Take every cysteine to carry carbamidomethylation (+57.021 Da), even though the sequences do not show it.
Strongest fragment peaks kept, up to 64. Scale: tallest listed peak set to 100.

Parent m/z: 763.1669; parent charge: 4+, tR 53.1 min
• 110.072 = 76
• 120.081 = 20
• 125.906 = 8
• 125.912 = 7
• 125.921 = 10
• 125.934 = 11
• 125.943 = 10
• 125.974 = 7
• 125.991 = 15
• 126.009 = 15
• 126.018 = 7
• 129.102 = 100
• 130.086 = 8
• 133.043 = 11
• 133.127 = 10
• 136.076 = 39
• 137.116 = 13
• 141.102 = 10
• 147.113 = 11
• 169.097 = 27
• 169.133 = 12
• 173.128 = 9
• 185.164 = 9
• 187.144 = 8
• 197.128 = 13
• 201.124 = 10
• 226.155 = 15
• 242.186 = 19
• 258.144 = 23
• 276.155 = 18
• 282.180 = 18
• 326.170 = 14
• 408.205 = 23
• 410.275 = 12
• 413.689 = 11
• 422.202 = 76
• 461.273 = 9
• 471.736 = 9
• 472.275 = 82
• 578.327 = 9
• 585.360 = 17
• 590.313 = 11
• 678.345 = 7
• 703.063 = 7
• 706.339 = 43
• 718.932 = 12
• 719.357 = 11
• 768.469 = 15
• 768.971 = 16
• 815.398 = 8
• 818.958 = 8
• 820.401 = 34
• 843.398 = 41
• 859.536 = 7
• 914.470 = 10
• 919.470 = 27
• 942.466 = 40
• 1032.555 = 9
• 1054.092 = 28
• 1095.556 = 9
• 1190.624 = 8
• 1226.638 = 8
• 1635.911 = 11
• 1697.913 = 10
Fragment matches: 147.11: y1 +K; 276.16: y2 +E; 461.27: y4 +GK; 590.31: y5 +E; 719.36: y6 +E; 820.40: y7 +T; 919.47: y8 +V; 1032.56: y9 +I; 1190.62: y11 +GT; 1095.56: y20^2; 242.19: b2 +LK; 859.54: b7; 718.93: b13^2; 768.47: b14^2 +V; 129.10: y1-H2O; 130.09: y1-NH3; 258.14: y2-H2O; 169.13: b3-H2O^2; 578.33: internal-PPNGLV; 133.04: imm C(cam); 136.08: imm Y; 768.97: b14^2 isotope
Proposed sequence: LKLYNKVPPNGLVVYCGTIVTEEGKEK isolated at M+1 - fairly high, 90%
Elemental formula: C138H226N34O41S
Calculated mass: 3047.6365 Da
Explained intensity: 35%
Neutral mass: 3048.638 Da (M+1 peak)

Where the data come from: Biological source: Homo sapiens. The study asks how HSP90 inhibition kills Burkitt lymphoma cells, after a compound screen across 17 Burkitt lymphoma cell lines. Global proteome and phosphotyrosine profiling were done in Burkitt lymphoma lines (Daudi, DG75) treated with an HSP90 inhibitor, and in cells expressing constitutively active TEL-SYK. Recorded for this sample: strain: DG75; material: Burkitt lymphoma cells; extract: phosphotyrosine enrichment; method: Q Exactive LC-MS/MS. For digestion, trypsin was used. Fragmentation technique: HCD.